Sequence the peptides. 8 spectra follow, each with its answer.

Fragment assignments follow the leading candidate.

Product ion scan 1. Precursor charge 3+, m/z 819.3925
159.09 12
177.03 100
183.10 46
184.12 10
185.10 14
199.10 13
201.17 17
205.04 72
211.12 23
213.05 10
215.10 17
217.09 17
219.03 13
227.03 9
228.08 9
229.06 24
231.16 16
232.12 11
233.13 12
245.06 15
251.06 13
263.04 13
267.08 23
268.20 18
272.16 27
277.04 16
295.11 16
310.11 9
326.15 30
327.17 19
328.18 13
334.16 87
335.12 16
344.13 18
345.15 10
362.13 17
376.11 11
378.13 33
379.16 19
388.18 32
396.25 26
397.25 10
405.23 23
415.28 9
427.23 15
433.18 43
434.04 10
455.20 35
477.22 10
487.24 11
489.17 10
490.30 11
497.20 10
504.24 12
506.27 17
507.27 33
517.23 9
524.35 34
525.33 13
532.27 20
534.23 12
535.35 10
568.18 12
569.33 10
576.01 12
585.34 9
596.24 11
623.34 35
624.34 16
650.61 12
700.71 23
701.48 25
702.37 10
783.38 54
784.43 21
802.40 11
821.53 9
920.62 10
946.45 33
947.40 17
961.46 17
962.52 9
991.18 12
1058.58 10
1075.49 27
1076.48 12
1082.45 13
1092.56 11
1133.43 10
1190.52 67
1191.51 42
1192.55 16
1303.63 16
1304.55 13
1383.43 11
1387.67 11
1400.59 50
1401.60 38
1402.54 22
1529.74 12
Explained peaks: y2 +LK(+8.01) at 268.20, y3 +Q at 396.25, y4 +Q at 524.35, y5 +V at 623.34, y6 +C(+57.02) at 783.38, y7 +Y at 946.45, y8 +E at 1075.49, y9 +D at 1190.52, y10 +I at 1303.63, y11 +P at 1400.59, y12 +E at 1529.74, b2 +GF at 205.04, b3 +E at 334.16, b4 +V at 433.18, y3-H2O at 378.13, y4-H2O at 506.27, y4-NH3 at 507.27, b10-H2O 2+ at 568.18, a2 at 177.03, b4 M+1 at 434.04, y4 M+1 at 525.33, y5 M+1 at 624.34, y6 M+1 at 784.43, y7 M+1 at 947.40, y8 M+1 at 1076.48, y9 M+1 at 1191.51, y10 M+1 at 1304.55, y11 M+1 at 1401.60
Plausible peptides:
- GFEVIYMSEPIDEYC(+57.02)VQQLK(+8.01) [99%]
Monoisotopic mass: 2455.1531 Da

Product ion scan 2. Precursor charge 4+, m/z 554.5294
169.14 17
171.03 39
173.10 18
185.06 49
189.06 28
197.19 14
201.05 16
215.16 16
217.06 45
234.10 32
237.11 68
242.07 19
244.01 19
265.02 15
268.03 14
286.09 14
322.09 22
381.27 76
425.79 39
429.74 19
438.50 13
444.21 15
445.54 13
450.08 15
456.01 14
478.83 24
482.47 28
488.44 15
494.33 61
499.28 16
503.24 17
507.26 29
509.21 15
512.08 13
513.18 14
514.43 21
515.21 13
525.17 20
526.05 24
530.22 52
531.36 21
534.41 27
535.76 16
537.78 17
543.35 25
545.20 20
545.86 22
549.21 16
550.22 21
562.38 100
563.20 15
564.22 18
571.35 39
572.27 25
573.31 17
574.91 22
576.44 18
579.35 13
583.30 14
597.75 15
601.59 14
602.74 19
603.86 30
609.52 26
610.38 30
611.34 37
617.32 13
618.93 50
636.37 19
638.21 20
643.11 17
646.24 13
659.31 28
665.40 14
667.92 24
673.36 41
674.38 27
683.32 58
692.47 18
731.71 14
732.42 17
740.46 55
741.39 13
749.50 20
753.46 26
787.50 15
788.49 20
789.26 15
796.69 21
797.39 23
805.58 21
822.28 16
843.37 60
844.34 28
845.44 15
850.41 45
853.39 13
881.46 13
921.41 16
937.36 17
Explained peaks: y1 +R(+10.01) at 185.06, y3 +PV at 381.27, y9 2+ at 611.34, y10 2+ +I at 667.92, y11 2+ +E at 732.42, b2 +GD at 173.10, b5 +K(+8.01)SE at 525.17, b6 +L at 638.21, b8 +NE at 881.46, y9-H3PO4 2+ at 562.38, y10-H3PO4 2+ at 618.93, y12-H3PO4 2+ at 740.46, b5-H2O at 507.26, precursor-H3PO4 4+ at 530.22
Plausible peptides:
- GDK(+8.01)SELNEIK(+8.01)ENQR(+10.01)S(+79.97)PVR(+10.01) [99%]
Monoisotopic mass: 2214.0880 Da

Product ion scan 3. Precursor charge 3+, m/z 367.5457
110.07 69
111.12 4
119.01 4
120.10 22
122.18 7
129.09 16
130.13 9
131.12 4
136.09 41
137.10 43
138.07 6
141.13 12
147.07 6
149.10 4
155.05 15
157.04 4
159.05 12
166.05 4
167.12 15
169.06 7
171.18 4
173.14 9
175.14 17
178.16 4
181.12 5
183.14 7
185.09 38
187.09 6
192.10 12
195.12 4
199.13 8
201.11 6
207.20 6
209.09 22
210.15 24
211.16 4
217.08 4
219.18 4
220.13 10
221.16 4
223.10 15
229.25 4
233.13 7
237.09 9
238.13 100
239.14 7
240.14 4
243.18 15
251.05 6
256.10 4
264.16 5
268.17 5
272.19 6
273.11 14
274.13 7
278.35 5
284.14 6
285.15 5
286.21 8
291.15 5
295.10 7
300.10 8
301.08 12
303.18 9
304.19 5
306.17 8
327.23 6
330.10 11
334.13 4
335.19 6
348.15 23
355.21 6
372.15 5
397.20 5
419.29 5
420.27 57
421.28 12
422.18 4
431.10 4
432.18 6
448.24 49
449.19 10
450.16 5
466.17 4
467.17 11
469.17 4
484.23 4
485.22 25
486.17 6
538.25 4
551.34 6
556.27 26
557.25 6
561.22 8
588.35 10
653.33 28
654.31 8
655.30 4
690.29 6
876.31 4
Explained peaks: y1 +R(+10.01) at 185.09, y2 +Y at 348.15, y3 +H at 485.22, y3 2+ at 243.18, y4 +A at 556.27, y5 +P at 653.33, y7 2+ +PL at 432.18, b2 +R(+10.01)A at 238.13, b3 +P at 335.19, b4 +L at 448.24, b5 2+ +P at 273.11, y1-H2O at 167.12, y2-H2O at 330.10, y3-H2O at 467.17, b2-H2O at 220.13, a2 at 210.15, imm(H) at 110.07, imm(Y) at 136.09, b4 M+1 at 449.19, y3 M+1 at 486.17, y4 M+1 at 557.25, y5 M+1 at 654.31
Plausible peptides:
- R(+10.01)APLPAHYR(+10.01) [99%]
Monoisotopic mass: 1099.6154 Da

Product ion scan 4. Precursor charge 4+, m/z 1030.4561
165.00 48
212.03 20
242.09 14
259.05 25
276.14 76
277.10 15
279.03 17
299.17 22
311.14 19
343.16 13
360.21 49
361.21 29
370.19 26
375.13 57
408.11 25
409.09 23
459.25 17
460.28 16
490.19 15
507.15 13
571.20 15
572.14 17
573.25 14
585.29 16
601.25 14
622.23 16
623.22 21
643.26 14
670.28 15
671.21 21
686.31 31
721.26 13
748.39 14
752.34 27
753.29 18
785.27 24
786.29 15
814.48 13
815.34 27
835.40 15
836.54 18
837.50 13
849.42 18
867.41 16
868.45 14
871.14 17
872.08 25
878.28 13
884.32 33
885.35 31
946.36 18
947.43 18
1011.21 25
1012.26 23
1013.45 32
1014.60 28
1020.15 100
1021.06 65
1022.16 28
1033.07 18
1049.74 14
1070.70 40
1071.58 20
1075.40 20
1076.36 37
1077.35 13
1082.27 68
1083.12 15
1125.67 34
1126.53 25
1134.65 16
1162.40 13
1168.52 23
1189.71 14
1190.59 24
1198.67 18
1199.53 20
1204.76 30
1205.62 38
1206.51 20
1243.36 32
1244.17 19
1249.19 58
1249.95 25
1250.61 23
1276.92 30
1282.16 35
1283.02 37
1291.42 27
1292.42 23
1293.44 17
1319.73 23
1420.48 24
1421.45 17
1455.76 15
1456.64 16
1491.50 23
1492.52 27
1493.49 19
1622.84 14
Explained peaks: y2 +SK(+8.01) at 242.09, y3 +G at 299.17, y4 +A at 370.19, y6 +SQ at 585.29, y7 +T at 686.31, y8 +E at 815.34, y9 +M at 946.36, y10 +E at 1075.40, y11 +E at 1204.76, y12 +S at 1291.42, y13 +E at 1420.48, y14 +A at 1491.50, y15 2+ +K(+8.01) at 814.48, y19 2+ at 1020.15, y20 2+ +T at 1070.70, y21 2+ +Q at 1134.65, y22 2+ +Q at 1198.67, y26 2+ at 1455.76, y28 3+ +HV at 1049.74, y29 3+ +P at 1082.27, y33 3+ at 1249.19, y34 3+ +V at 1282.16, b2 +M(+15.99)Q at 276.14, b3 +V at 375.13, b4 +D at 490.19, b2-NH3 at 259.05, b5-NH3 at 601.25, b20 2+ or y22-H2O 2+ at 1189.71, y12 M+1 at 1292.42, y13 M+1 at 1421.45
Plausible peptides:
- M(+15.99)QVDQEEPHVEEQQQQTPAENK(+8.01)AESEEMETSQAGSK(+8.01) [99%]
Monoisotopic mass: 4117.7935 Da

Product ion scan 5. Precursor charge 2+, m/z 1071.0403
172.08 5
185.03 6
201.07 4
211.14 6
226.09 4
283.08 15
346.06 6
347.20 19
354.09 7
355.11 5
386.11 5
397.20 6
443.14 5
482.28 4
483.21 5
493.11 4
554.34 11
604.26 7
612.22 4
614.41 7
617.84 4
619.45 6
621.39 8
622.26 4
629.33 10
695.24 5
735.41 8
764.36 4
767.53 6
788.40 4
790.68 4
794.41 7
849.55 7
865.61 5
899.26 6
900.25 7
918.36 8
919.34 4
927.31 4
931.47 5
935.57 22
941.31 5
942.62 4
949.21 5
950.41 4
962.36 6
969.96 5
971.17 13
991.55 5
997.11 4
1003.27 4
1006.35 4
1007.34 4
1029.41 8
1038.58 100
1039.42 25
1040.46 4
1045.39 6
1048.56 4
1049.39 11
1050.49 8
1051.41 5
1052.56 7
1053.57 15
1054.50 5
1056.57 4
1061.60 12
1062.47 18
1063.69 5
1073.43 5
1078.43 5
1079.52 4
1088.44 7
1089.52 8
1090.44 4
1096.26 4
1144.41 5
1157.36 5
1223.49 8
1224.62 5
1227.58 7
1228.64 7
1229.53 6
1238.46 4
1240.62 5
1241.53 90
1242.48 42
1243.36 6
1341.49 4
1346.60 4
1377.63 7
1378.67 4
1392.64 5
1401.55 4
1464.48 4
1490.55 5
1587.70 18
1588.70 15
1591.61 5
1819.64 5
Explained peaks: y1 +R(+10.01) at 185.03, y5 at 604.26, y8 +GQE at 918.36, y10 +PE at 1144.41, y11 +P at 1241.53, y12 +K(+8.01) at 1377.63, y14 +PL at 1587.70, y17 2+ +PGQ at 935.57, y18 2+ +A at 971.17, b2 +AE at 201.07, b6 at 554.34, b8 +PL at 764.36, b12 at 1223.49, y9-H2O at 1029.41, precursor-H2O 2+ at 1061.60, y8 M+1 at 919.34, y11 M+1 at 1242.48, y12 M+1 at 1378.67, y14 M+1 at 1588.70
Plausible peptides:
- AEAPGQPLK(+8.01)PPEGQEGFSQR(+10.01) [99%]
Monoisotopic mass: 2140.0668 Da

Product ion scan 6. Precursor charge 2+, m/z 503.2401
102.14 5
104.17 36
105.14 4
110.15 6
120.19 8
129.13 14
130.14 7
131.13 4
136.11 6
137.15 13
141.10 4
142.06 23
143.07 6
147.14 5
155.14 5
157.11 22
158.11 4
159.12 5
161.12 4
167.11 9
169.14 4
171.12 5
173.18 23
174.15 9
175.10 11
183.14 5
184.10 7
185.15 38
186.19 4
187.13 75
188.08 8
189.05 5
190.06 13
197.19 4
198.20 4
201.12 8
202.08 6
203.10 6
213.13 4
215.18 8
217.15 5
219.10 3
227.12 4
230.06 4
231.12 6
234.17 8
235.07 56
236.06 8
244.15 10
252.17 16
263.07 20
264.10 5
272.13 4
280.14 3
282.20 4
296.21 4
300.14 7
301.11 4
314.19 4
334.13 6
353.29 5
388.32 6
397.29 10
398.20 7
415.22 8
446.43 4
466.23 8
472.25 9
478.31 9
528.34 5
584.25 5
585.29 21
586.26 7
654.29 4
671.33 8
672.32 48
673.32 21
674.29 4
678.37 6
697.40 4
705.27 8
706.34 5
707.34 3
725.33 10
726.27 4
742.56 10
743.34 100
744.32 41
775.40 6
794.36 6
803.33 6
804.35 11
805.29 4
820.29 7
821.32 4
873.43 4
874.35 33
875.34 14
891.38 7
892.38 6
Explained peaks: y1 +R(+10.01) at 185.15, y2 +E at 314.19, y3 +T at 415.22, y4 +L at 528.34, y5 +G at 585.29, y6 +S at 672.32, y7 +A at 743.34, y8 +M at 874.35, b2 +MM at 263.07, b3 +A at 334.13, y1-H2O at 167.11, y6-H2O at 654.29, y7-H2O at 725.33, b8-H2O at 803.33, a2 at 235.07, y5 M+1 at 586.26, y6 M+1 at 673.32, y7 M+1 at 744.32, y8 M+1 at 875.34
Plausible peptides:
- MMASGLTER(+10.01) [99%]
Monoisotopic mass: 1004.4659 Da

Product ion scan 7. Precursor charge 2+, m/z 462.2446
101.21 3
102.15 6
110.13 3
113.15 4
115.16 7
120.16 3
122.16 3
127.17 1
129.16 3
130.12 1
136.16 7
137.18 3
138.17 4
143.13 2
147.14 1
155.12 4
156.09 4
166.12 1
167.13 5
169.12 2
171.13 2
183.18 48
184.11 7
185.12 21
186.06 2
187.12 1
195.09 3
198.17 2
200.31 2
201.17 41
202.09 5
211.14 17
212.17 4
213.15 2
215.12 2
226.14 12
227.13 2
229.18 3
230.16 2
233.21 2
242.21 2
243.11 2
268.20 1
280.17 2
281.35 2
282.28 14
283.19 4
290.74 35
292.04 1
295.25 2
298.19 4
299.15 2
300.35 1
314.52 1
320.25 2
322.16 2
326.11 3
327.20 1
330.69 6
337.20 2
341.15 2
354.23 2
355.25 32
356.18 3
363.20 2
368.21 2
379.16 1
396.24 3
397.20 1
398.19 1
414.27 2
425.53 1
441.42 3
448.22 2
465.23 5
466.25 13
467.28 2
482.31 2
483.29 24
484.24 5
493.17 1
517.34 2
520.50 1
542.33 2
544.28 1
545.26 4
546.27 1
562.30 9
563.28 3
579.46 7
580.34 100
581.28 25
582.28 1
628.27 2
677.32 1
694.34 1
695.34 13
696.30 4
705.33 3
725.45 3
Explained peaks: y1 +R(+10.01) at 185.12, y2 +L at 298.19, y3 +G at 355.25, y4 +Q at 483.29, y5 +P at 580.34, y5 2+ at 290.74, y6 +D at 695.34, b2 +EV at 229.18, y1-H2O at 167.13, y3-H2O at 337.20, y4-NH3 at 466.25, y5-H2O at 562.30, b2-H2O at 211.14, b3-H2O at 326.11, a1 at 102.15, a2 at 201.17, y3 M+1 at 356.18, y4-NH3 M+1 at 467.28, y4 M+1 at 484.24, y5 M+1 at 581.28, y6 M+1 at 696.30
Plausible peptides:
- EVDPQGLR(+10.01) [99%]
Monoisotopic mass: 922.4748 Da

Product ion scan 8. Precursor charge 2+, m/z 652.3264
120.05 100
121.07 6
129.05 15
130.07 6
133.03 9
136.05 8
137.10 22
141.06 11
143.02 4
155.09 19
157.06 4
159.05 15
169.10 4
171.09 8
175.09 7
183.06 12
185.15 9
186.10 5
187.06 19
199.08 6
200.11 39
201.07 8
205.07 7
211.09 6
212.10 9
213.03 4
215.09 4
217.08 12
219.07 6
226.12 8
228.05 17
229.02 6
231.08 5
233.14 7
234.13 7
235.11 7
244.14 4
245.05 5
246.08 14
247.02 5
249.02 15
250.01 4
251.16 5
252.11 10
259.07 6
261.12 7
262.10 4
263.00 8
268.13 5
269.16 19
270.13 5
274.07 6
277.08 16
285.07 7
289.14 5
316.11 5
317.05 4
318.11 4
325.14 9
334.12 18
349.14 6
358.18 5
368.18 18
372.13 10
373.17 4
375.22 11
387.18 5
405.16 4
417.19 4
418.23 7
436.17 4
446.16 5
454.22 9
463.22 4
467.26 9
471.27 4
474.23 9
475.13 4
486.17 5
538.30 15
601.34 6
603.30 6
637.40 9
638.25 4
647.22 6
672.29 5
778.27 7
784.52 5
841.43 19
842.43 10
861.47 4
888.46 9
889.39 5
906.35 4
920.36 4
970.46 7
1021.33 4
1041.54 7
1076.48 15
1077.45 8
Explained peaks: y1 +K(+8.01) at 155.09, y2 +G at 212.10, y3 +L at 325.14, y4 +E at 454.22, y5 +F at 601.34, y6 +A at 672.29, y8 +TD at 888.46, y10 +GM at 1076.48, b2 +NL at 228.05, b3 +G at 285.07, y1-H2O at 137.10, b2-NH3 at 211.09, b3-NH3 at 268.13, a2 at 200.11, imm(F) at 120.05, y8 M+1 at 889.39, y10 M+1 at 1077.45
Plausible peptides:
- NLGMTDAFELGK(+8.01) [99%]
Monoisotopic mass: 1302.6369 Da

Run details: The sample was prepared from Homo sapiens. The experiment used Orbitrap Fusion as its mass spectrometer. Expect fragment mass errors of up to 0.5 m/z.